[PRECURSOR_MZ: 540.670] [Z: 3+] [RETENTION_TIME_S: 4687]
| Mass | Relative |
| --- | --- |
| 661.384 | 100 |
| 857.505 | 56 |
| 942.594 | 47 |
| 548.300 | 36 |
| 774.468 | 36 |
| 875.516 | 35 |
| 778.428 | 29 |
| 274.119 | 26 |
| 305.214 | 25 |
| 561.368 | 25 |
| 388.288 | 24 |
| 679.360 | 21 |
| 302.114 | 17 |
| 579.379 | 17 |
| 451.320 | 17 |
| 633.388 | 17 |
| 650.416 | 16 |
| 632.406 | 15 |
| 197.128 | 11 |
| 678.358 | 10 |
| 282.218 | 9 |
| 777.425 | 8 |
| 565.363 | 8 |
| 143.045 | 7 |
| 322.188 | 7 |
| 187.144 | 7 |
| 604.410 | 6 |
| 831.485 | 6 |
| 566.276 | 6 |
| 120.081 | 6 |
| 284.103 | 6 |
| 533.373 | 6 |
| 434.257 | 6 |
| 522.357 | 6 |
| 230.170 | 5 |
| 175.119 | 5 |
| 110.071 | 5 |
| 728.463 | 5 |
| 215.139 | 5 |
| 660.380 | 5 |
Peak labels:
* 451.320 = y1
* 522.357 = y2
* 579.379 = y3
* 650.416 = y4
* 565.363 = y9²⁺
* 434.257 = b1
* 548.300 = b3
* 661.384 = b4
* 774.468 = b5
* 857.505 = b6
* 561.368 = y3-H2O
* 632.406 = y4-H2O
* 633.388 = y4-NH3
* 942.594 = y7-NH3
* 197.128 = LT[Dehydrated] internal
* 305.214 = whole tag
Peptide candidates:
* [TMTpro]-EGGLLT[Dehydrated]LAGAK[TMTpro] (0.50)

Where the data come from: Sample organism: Rattus norvegicus. Conditions of this sample: material: hippocampus; time: young adult (8 weeks old at start); tmt mix: ethanol gavage and water gavage rats; fraction: 12. Enzyme: trypsin. Spectra were acquired on Q Exactive HF.